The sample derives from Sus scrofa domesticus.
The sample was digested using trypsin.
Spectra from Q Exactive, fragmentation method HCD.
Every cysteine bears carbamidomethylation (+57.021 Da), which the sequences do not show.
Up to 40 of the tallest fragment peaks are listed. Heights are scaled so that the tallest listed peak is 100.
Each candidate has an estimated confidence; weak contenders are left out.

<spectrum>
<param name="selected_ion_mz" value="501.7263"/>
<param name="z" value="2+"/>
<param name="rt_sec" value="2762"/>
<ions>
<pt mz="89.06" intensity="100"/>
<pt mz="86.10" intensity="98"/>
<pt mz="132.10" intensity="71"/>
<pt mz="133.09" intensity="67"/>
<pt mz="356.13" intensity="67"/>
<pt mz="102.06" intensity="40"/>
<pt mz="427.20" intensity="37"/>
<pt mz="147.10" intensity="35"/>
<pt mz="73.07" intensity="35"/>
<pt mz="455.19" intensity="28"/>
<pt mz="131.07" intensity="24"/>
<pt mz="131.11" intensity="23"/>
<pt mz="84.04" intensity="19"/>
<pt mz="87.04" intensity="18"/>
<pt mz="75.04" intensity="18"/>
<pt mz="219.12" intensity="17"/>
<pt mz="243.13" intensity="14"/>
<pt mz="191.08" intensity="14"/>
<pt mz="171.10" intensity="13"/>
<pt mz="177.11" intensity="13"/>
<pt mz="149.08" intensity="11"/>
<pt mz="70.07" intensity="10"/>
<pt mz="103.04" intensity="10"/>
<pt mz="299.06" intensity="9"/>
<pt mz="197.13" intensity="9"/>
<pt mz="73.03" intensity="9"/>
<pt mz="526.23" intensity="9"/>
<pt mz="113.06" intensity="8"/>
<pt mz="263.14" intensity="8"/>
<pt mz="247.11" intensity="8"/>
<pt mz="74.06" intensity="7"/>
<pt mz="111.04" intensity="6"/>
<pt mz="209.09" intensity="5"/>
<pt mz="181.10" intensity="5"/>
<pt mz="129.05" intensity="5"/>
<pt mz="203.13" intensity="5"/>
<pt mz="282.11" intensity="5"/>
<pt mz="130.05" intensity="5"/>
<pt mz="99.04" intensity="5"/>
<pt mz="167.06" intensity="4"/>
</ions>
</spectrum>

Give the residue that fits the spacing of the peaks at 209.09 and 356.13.
The gap amounts to 147.04; the matching residue is methionine (M) with oxidation at residue mass 147.04.

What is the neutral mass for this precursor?
Neutral mass: 1001.438 Da; formula: (m/z − 1.00728) × 2.

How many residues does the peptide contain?
It contains 9 residues.

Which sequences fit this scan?
[Gln->pyro-Glu]-QPM[Oxidation]VADTEL (near certain)

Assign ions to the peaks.
86.10  imm(L/I)
132.10  y1
356.13  b3
102.06  imm(E)
427.20  a4
455.19  b4
84.04  a1
243.13  y2-H2O
191.08  b2-H2O
70.07  imm(P)
526.23  b5
74.06  imm(T)
209.09  b2
181.10  a2

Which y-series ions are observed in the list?
y1.